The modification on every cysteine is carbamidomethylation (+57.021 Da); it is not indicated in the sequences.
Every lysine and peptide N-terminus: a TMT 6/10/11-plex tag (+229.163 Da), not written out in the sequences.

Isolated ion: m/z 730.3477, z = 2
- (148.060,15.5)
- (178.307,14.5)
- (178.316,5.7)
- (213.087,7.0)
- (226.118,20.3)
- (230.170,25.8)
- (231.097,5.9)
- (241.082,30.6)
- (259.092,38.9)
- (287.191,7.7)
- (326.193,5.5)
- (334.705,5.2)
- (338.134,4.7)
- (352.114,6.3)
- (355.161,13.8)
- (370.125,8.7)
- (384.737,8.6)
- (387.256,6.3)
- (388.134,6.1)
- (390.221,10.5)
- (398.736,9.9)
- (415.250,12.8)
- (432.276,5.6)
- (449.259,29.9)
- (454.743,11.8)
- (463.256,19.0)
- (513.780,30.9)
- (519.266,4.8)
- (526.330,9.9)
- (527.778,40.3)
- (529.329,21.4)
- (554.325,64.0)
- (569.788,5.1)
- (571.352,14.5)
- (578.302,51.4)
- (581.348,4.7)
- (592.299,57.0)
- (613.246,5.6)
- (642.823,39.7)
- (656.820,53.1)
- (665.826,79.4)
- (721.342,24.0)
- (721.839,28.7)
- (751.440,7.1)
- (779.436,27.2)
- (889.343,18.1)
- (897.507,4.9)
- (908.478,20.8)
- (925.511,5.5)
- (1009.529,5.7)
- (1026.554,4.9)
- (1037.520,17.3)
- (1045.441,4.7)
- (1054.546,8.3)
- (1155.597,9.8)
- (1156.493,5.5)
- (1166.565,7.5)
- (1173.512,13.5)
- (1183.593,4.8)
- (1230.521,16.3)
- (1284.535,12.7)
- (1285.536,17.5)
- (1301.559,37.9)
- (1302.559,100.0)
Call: GQRPQEEEEE, probability 0.99
Modified residues: only the fixed ones
Formula: C56[13C]4H95N16[15N]O25
Monoisotopic mass: 1458.6790 Da
Mass error: +1.3 ppm
Matched intensity: 52%
Precursor neutral mass: 1458.681 Da
Fragment matches: y1 148.060 | int. PQ 226.118 | tag ion 230.170 | y2-H2O 259.092 | b1 287.191 | int. PQE 355.161 | a2 387.256 | y3-H2O 388.134 | b5-NH3^2 390.221 | b5^2 398.736 | b2 415.250 | b6-NH3^2 454.743 | b6^2 463.256 | b7-NH3^2 519.266 | b7^2 527.778 | b3-NH3 554.325 | b3 571.352 | b8^2 592.299 | int. PQEEE 613.246 | b9^2 656.820 | parent-H2O^2 721.342 | parent-NH3^2 721.839 | b5-NH3 779.436 | y7 889.343 | a6 897.507 | b6-NH3 908.478 | b6 925.511 | a7 1026.554 | b7-NH3 1037.520 | y8 1045.441 | b7 1054.546 | a8 1155.597 | b8-NH3 1166.565 | y9 1173.512 | b8 1183.593

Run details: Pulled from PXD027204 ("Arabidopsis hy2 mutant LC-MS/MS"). Organism(s): Arabidopsis thaliana. Sample details: strain: Col-4; material: seedlings; genotype: wild type; medium: half-strength Murashige and Skoog, 1% sucrose, agar; fraction: 5. Digestion enzyme: trypsin. Measured on Orbitrap Fusion Lumos (HCD).